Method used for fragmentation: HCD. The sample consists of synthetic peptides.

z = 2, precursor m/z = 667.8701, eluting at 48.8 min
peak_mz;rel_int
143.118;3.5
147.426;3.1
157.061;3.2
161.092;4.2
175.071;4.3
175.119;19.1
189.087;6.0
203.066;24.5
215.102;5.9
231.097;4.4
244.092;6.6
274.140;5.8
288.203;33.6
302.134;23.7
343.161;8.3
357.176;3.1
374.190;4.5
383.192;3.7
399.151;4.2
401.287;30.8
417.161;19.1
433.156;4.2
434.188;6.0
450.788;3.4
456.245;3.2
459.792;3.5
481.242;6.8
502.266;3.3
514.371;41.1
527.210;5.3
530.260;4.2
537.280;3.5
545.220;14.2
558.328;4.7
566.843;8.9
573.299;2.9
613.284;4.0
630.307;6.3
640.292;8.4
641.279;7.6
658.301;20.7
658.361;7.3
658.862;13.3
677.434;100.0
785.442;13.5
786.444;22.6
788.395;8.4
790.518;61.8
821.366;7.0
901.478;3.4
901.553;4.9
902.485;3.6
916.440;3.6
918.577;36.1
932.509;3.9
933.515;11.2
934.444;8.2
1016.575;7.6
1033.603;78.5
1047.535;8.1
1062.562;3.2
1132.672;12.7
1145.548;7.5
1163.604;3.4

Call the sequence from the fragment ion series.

The precursor ion (m/z 667.8701, charge 2+) has a neutral mass of 1333.726 Da.

The y-ion series, read from the C-terminus, with a start of 19.018 (water plus a proton):
y1 175.119: +156.101 = R
y2 288.203: +113.084 = L/I
y3 401.287: +113.084 = L/I
y4 514.371: +113.084 = L/I
y5 677.434: +163.063 = Y
y6 790.518: +113.084 = L/I
y7 918.577: +128.059 = Q
y8 1033.603: +115.026 = D
y9 1132.672: +99.069 = V
Last y -> MH+ (whole peptide): 202.06 = a gap, perhaps A + M, or D + S

b fragments, read from the N-terminus, starting with one proton (1.007):
b2 203.066: +202.059 = a gap, perhaps A + M, or D + S
b3 302.134: +99.068 = V
b4 417.161: +115.027 = D
b5 545.220: +128.059 = Q
b6 658.301: +113.081 = L/I
b7 821.366: +163.065 = Y
b8 934.444: +113.078 = L/I
b9 1047.535: +113.091 = L/I
Beyond the last b ion, up to the whole peptide (MH+, less water): 269.19 = a gap, perhaps L/I + R

The steps fix <202.059>VDQLYLLLR, where a mass stands for residues that they leave open. L stands for leucine or isoleucine, which have the same mass.

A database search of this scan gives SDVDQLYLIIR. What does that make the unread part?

- SD: calculated 202.059, observed 202.059
Peptide mass: 1333.724 Da (calculated).

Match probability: 99%
Labelled peaks: {"175.071": "a2", "175.119": "y1", "203.066": "b2", "215.102": "internal DV", "244.092": "internal DQ", "274.140": "a3", "288.203": "y2", "302.134": "b3", "343.161": "internal VDQ", "357.176": "internal DQL", "399.151": "b4-H2O", "401.287": "y3", "417.161": "b4", "456.245": "internal VDQL", "459.792": "y7++", "514.371": "y4", "527.210": "b5-H2O", "545.220": "b5", "558.328": "y9-NH3++", "566.843": "y9++", "630.307": "a6", "640.292": "b6-H2O", "641.279": "b6-NH3", "658.301": "b6", "658.862": "parent-H2O++", "677.434": "y5", "790.518": "y6", "821.366": "b7", "901.553": "y7-NH3", "916.440": "b8-H2O", "918.577": "y7", "934.444": "b8", "1016.575": "y8-NH3", "1033.603": "y8", "1047.535": "b9", "1132.672": "y9"}